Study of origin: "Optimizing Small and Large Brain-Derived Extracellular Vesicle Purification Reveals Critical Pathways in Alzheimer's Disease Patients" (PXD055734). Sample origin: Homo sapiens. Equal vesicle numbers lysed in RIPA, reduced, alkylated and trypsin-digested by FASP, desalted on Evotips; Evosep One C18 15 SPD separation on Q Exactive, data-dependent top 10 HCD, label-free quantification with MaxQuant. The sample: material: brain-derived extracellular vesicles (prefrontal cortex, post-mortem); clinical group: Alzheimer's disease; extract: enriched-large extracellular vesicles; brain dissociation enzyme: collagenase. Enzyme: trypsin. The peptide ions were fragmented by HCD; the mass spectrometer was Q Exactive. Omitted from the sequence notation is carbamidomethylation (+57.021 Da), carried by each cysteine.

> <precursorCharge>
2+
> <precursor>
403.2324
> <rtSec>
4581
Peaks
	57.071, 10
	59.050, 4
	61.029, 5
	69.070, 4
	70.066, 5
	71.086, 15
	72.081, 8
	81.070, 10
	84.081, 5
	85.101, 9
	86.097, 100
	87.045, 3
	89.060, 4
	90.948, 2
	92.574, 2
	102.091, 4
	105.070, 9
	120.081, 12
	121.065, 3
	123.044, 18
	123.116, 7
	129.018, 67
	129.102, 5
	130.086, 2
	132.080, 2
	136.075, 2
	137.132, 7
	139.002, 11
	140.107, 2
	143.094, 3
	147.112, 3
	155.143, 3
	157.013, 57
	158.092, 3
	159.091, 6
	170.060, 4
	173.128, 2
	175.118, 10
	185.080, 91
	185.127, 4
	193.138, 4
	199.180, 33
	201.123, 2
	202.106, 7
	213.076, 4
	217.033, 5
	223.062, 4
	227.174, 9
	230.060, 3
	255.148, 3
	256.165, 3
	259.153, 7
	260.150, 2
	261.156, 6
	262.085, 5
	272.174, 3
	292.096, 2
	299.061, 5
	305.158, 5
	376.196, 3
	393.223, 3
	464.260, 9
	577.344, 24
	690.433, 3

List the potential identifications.
ILDAAFR
P(correct): 90%

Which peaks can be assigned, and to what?
L/I immonium 86.097
F immonium 120.081
y1-NH3+ 158.092
y1+ 175.118
a2+ 199.180
b2+ 227.174
y2-NH3+ 305.158
y3-NH3+ 376.196
y3+ 393.223
y4+ 464.260

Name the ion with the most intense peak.
m/z 86.097, ion L/I immonium, the immonium ion of leucine or isoleucine.